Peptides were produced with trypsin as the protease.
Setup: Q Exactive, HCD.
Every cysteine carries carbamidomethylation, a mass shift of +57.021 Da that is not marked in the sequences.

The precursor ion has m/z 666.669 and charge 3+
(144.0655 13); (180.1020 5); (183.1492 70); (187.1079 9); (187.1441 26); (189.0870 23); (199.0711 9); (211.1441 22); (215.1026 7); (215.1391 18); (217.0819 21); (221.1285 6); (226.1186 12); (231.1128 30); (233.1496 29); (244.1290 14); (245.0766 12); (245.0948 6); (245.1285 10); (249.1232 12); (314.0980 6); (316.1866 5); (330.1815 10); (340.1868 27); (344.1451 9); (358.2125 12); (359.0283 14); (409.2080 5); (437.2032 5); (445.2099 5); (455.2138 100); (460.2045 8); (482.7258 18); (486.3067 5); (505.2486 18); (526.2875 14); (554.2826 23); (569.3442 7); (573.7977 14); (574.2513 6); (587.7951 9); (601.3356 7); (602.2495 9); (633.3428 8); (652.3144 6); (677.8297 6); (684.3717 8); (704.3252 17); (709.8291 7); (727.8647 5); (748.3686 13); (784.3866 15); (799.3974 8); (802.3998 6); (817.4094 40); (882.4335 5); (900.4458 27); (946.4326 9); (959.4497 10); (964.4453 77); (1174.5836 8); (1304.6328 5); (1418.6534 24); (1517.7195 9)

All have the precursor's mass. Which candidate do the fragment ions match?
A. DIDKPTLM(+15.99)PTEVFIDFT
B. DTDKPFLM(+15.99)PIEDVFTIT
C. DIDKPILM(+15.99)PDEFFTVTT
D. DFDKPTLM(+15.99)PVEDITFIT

Answer: B
Match counts for b and y ions: 1 for A, 14 for B, 2 for C and 7 for D.

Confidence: near certain, 99%
Peaks accounted for: 233.15 is y2, 217.08 is b2, 460.20 is b4, 704.33 is b6, 817.41 is b7, 409.21 is b7(2+), 964.45 is b8, 482.73 is b8(2+), 1174.58 is b10, 587.80 is b10(2+), 652.31 is b11(2+), 1418.65 is b12, 709.83 is b12(2+), 1517.72 is b13, 215.14 is y2-H2O, 316.19 is y3-H2O, 199.07 is b2-H2O, 314.10 is b3-H2O, 799.40 is b7-H2O, 900.45 is b8-CH4SO, 946.43 is b8-H2O, 189.09 is a2, 340.19 is int(PIE), 344.15 is int(EDV), 358.21 is int(PFL), 455.21 is int(PIED), 486.31 is int(KPFL), 505.25 is int(PFLM(+15.99)), 554.28 is int(PIEDV)